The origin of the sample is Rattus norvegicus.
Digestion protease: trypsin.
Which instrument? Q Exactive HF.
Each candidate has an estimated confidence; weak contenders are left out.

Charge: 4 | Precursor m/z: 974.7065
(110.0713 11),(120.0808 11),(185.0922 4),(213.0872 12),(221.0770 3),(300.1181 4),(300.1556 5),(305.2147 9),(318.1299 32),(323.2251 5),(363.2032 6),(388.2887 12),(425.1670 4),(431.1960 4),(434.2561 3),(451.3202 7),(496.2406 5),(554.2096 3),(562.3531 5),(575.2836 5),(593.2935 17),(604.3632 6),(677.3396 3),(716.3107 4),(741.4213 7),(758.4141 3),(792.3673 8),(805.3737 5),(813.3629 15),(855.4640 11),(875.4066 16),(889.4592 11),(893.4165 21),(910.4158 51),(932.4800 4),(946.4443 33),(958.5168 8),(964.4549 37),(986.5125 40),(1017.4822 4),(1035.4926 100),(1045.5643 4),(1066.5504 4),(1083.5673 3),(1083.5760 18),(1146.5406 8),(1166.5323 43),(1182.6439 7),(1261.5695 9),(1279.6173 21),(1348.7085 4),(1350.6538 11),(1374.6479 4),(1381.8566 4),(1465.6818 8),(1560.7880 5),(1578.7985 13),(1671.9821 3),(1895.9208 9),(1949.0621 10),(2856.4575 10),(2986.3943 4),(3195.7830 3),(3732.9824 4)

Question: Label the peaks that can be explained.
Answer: y2 at 221.0770, y3 at 318.1299, y7 at 716.3107, y8 at 813.3629, y9 at 910.4158, y15 at 1895.9208, b1 at 434.2561, b3 at 677.3396, b4 at 792.3673, b5 at 893.4165, b6 at 964.4549, b7 at 1035.4926, b8 at 1166.5323, b9 at 1279.6173, b10 at 1350.6538, b11 at 1465.6818, b21 at 2986.3943, y3-18 at 300.1181, b5-18 at 875.4066, b6-18 at 946.4443, b7-18 at 1017.4822, int. PD-28 at 185.0922, int. PD at 213.0872, int. LAD at 300.1556, int. PPPA at 363.2032, int. PPDD at 425.1670, int. MLAD at 431.1960, int. PPATE at 496.2406, int. PPDDE at 554.2096, int. EK(+304.21) at 562.3531, int. PPPATE at 593.2935, int. PDDEK(+304.21) at 889.4592, int. PPDDEK(+304.21) at 986.5125, imm F at 120.0808, cleaved tag at 305.2147

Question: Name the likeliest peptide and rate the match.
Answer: (+304.21)-EQDDTAAMLADFIDC(+57.02)PPDDEK(+304.21)PPPATEPDS
Certainty: 0.99